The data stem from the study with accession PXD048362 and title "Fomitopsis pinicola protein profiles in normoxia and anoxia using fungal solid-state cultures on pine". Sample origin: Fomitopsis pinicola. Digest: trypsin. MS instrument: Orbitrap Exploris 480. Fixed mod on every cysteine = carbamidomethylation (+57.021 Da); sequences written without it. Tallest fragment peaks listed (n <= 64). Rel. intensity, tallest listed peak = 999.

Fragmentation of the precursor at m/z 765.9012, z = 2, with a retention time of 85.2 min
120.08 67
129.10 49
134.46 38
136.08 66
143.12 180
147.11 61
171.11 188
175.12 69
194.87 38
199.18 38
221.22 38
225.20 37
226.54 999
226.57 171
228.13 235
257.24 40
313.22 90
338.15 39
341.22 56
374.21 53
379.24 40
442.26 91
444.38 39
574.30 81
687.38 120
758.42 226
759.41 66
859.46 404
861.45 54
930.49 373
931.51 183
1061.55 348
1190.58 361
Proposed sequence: GLGLEMATALAEAGAR
How sure: 0.99
Mods: none
Precursor error: +0.4 ppm
Intensity explained: 56%
Cleavages seen: 11 of 15
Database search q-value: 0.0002
Source protein: NAD-binding protein (FOMPIDRAFT_1026770, S8EP34)
Residues: 53-68
Marked peaks:
| m/z | ion |
|---|---|
| 175.12 | y(1) |
| 374.21 | y(4) |
| 574.30 | y(6) |
| 687.38 | y(7) |
| 758.42 | y(8) |
| 859.46 | y(9) |
| 930.49 | y(10) |
| 1061.55 | y(11) |
| 1190.58 | y(12) |
| 171.11 | b(2) |
| 228.13 | b(3) |
| 341.22 | b(4) |
| 143.12 | a(2) |
| 313.22 | a(4) |